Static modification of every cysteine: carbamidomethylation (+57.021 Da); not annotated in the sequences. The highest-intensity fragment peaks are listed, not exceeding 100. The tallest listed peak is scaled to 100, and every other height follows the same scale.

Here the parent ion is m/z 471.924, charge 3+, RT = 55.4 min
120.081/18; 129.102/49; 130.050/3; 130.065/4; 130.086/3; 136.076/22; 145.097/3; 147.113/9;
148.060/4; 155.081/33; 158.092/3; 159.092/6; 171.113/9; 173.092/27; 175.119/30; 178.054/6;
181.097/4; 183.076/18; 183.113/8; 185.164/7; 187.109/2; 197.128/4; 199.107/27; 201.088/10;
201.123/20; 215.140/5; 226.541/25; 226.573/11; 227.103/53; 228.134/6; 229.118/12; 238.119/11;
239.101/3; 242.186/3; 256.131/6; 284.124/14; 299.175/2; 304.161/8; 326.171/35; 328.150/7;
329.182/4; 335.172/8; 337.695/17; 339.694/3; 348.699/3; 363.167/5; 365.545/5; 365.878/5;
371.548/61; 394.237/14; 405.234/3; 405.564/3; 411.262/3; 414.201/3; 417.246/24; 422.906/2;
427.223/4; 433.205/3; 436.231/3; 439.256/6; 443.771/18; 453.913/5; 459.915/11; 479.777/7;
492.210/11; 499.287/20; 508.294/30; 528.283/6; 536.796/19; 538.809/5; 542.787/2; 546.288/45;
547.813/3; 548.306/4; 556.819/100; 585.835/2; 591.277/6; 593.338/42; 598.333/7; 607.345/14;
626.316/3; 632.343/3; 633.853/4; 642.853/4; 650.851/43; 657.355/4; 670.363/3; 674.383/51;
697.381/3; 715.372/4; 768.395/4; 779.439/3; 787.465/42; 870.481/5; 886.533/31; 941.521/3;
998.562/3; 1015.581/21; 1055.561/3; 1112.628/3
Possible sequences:
#1 EATPEVIKELER: 99%
Chemical formula: C61H104N16O22
Bond coverage: 11 of 11
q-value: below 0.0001
Protein: Large ribosomal subunit protein bL9 (rplI, H9UDB2)
Protein's organism: Fervidobacterium pennivorans
Neutral mass: 1412.750 Da
Order not fixed by the main ion series: none
Fragment matches:
y1 175.12
y2 304.16
y3 417.25
y4 546.29
y5 674.38
y5++ 337.70
y6 787.47
y6++ 394.24
y7 886.53
y7++ 443.77
y8 1015.58
y8++ 508.29
y9 1112.63
y9++ 556.82
y9+++ 371.55
y10++ 607.35
y10+++ 405.23
y11++ 642.85
b2 201.09
y1-NH3 158.09
y4-H2O 528.28
y5-NH3 657.36
y5-NH3++ 329.18
y8-NH3 998.56
y8-H2O++ 499.29
y9-H2O++ 547.81
y9-NH3++ 548.31
y10-H2O++ 598.33
y11-H2O++ 633.85
b2-H2O 183.08
b3-H2O 284.12
a2 173.09
internal-TP-CO 171.11
internal-TP-H2O 181.10
internal-TP 199.11
internal-EV-CO 201.12
internal-PE 227.10
internal-EV 229.12
internal-IK 242.19
internal-PEV 326.17
internal-TPE 328.15
internal-PEVI 439.26
y10+++ isotope 405.56

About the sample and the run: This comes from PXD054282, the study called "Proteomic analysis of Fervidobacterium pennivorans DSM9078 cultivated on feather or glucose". The sample under study is from Fervidobacterium pennivorans DSM 9078. Sample conditions: strain: DSM 9078; genome: CP003260. Proteolysis was carried out with trypsin. Spectra from Orbitrap Exploris 480.